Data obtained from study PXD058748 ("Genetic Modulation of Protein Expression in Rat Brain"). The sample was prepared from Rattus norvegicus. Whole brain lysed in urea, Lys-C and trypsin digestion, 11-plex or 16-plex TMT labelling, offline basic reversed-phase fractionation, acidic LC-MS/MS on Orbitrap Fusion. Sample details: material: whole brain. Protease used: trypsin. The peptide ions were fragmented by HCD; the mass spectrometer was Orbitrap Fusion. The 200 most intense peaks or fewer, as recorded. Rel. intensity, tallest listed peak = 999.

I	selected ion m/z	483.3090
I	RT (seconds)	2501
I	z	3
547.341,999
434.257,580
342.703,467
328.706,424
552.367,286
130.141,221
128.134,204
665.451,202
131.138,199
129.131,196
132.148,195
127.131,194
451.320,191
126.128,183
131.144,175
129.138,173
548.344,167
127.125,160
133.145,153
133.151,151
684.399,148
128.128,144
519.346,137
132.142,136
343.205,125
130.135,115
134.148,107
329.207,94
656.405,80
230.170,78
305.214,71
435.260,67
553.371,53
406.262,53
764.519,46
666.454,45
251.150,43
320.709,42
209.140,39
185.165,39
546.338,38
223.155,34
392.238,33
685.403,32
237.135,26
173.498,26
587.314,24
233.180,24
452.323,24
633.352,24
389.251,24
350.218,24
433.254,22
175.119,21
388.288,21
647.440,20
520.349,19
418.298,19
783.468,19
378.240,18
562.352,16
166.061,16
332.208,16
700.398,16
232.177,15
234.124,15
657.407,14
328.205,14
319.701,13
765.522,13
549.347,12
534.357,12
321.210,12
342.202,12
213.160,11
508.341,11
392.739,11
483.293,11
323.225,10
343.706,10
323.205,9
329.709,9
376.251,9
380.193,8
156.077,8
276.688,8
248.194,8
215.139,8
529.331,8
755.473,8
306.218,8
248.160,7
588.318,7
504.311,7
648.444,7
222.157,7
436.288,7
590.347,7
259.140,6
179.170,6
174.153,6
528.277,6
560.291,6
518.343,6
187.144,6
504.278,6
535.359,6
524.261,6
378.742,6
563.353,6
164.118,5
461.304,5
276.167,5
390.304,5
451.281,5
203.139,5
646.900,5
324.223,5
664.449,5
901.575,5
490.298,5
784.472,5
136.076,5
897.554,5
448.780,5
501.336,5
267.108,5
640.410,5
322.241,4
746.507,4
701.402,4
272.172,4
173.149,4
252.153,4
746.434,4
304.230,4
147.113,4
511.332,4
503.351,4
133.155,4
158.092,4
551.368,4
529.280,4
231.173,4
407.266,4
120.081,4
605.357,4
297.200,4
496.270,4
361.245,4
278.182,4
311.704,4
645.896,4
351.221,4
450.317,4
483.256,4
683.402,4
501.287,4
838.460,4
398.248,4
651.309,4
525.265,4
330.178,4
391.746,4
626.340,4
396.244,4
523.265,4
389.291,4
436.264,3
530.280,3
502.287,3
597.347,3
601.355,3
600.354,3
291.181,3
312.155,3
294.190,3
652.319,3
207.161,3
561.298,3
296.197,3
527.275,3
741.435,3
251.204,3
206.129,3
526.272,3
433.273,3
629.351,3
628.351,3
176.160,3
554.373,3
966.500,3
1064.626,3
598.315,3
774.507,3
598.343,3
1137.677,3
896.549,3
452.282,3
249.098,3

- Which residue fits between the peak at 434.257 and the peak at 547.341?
  The separation is 113.084, consistent with leucine or isoleucine (L/I) at residue mass 113.084.

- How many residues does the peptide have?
  The peptide has 7 residues.

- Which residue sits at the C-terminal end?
  Lysine, K.

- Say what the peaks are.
  - 126.128: tag reporter
- 127.125: tag reporter
- 127.131: tag reporter
- 128.128: tag reporter
- 128.134: tag reporter
- 129.131: tag reporter
- 129.138: tag reporter
- 130.135: tag reporter
- 130.141: tag reporter
- 131.138: tag reporter
- 131.144: tag reporter
- 132.142: tag reporter
- 132.148: tag reporter
- 133.145: tag reporter
- 133.151: tag reporter
- 133.155: tag reporter
- 134.148: tag reporter
- 185.165: int. VL-28
- 187.144: int. LT-28
- 209.140: int. HV-28
- 213.160: int. VL
- 215.139: int. LT
- 223.155: int. LH-28
- 237.135: int. HV
- 251.150: int. LH
- 252.153: int. LH 13C
- 276.688: y2(2+)
- 305.214: cleaved tag
- 306.218: cleaved tag 13C
- 324.223: y3-18(2+)
- 342.703: b3(2+)
- 343.205: b3(2+) 13C
- 343.706: b3(2+) 13C2
- 350.218: int. LHV
- 351.221: int. LHV 13C
- 392.238: b4(2+)
- 392.739: b4(2+) 13C
- 406.262: a1
- 407.266: a1 13C
- 434.257: b1
- 435.260: b1 13C
- 436.264: b1 13C2
- 448.780: b5(2+)
- 451.320: y1
- 452.323: y1 13C
- 490.298: b6-18(2+)
- 519.346: a2
- 520.349: a2 13C
- 529.331: b2-18
- 534.357: y2-18
- 535.359: y2-18 13C
- 547.341: b2
- 548.344: b2 13C
- 549.347: b2 13C2
- 552.367: y2
- 553.371: y2 13C
- 554.373: y2 13C2
- 647.440: y3-18
- 648.444: y3-18 13C
- 656.405: a3
- 657.407: a3 13C
- 665.451: y3
- 666.454: y3 13C
- 684.399: b3
- 685.403: b3 13C
- 746.507: y4-18
- 755.473: a4
- 764.519: y4
- 765.522: y4 13C
- 783.468: b4
- 784.472: b4 13C
- 896.549: b5
- 901.575: y5

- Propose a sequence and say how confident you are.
  [TMTpro]-ELHVLTK[TMTpro] [0.99]

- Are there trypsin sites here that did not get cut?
  None.

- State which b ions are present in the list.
  b1, b2, b3, b4 and b5.

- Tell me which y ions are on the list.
  y1, y2, y3, y4 and y5.

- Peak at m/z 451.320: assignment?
  The ion observed at m/z 451.320 is y1. It represents the last residue (K), charge 1+.